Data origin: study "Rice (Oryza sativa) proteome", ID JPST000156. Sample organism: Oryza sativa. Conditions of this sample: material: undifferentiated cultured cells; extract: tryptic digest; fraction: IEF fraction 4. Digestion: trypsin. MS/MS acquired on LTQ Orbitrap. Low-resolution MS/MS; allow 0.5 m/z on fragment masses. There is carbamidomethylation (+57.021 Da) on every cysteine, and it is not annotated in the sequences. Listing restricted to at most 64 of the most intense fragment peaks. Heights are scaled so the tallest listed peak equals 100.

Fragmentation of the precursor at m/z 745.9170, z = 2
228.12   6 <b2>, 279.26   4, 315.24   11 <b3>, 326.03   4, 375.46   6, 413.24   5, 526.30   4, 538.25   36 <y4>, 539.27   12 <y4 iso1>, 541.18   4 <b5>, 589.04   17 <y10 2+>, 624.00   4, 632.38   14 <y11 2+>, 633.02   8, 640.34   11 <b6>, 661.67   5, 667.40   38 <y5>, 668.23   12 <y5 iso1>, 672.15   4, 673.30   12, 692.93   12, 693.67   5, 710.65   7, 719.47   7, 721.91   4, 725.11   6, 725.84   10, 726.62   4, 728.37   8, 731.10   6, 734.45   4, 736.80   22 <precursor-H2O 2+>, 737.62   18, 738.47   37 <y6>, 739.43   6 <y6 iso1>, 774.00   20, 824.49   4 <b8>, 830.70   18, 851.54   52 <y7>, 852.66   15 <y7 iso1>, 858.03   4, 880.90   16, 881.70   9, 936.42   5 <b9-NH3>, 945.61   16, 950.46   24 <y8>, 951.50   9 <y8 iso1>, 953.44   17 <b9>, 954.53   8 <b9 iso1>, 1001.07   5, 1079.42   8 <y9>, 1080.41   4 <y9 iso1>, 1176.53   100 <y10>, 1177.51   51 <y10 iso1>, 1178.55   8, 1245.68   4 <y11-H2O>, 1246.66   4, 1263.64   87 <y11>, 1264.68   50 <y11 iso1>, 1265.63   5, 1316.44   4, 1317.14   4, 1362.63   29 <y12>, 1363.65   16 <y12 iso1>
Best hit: KVSPEVIAEYTVR
Assignment confidence: 99%
Elemental formula: C67H111N17O21; Theoretical neutral mass: 1489.8140 Da; Precursor error: +3.6 ppm; Share of listed intensity explained: 73%; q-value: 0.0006; Protein: Fructose-bisphosphate aldolase 1, cytoplasmic (FBA1, P17784); Position in protein: 237-249